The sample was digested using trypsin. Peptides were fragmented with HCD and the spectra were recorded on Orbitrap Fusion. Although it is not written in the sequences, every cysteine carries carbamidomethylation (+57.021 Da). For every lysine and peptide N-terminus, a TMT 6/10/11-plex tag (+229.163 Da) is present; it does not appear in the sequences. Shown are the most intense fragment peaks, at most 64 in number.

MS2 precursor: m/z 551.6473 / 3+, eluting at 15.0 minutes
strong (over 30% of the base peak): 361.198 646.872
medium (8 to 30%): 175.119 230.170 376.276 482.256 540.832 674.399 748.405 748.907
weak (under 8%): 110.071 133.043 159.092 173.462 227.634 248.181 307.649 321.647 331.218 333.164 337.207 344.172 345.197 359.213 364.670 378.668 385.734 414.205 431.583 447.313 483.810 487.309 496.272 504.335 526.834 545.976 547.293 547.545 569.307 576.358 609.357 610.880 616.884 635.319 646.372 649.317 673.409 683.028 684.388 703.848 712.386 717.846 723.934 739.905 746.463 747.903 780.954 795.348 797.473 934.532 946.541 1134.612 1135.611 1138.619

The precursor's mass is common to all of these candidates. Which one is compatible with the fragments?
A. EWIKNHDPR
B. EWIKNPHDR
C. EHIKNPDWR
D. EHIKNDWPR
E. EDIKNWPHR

Selected: C, EHIKNPDWR.

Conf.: 99%
Fragment assignments: b7²⁺ at 646.872, y2 at 361.198, tag ion at 230.170, y1 at 175.119, b5²⁺ at 540.832, b2 at 496.272, imm H at 110.071, b1 at 359.213, y2-NH3 at 344.172, int(KNPD) at 684.388, b4²⁺ at 483.810, precursor-NH3³⁺ at 545.976, b8²⁺ at 739.905, b3 at 609.357, a1 at 331.218, imm W at 159.092